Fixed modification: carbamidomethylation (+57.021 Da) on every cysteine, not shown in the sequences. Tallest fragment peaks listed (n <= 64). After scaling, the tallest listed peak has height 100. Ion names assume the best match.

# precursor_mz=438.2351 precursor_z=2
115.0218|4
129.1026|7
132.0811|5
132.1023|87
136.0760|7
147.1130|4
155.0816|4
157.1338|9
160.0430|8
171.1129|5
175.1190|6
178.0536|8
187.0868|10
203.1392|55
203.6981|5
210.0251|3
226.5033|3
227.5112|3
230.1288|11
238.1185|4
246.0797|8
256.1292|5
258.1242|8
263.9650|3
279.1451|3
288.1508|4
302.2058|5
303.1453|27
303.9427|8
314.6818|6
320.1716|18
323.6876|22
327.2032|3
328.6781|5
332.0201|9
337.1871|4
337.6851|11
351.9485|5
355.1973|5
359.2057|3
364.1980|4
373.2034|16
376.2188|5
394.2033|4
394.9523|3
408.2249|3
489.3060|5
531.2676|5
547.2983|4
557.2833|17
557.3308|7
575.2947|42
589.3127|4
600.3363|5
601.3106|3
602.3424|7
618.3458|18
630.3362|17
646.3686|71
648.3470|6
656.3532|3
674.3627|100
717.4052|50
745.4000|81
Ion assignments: 129.1026 [y1-H2O]; 147.1130 [y1]; 230.1288 [a2]; 258.1242 [b2]; 376.2188 [y3]; 394.2033 [y6-NH3 2+]; 489.3060 [y4]; 600.3363 [y5-H2O]; 618.3458 [y5]
Assignment: AWELTQK
Confidence: 90%
Modified residues: none
Formula: C40H62N10O12
Monoisotopic mass: 874.4549 Da
Explained intensity: 8%
Source protein: Glycogen phosphorylase, liver form (PYGL, P06737)
Residues whose order the peaks leave open: A1-W2, T5-Q6

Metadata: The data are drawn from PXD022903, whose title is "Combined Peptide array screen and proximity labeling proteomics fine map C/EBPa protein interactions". Species of origin: Homo sapiens. Conditions of this sample: strain: NB4; material: cells; extract: neutravidin pulldown of biotinylated proteins; method: BioID, label-free DDA, Q Exactive HF-X. Enzyme: trypsin. Fragment ions were generated by HCD.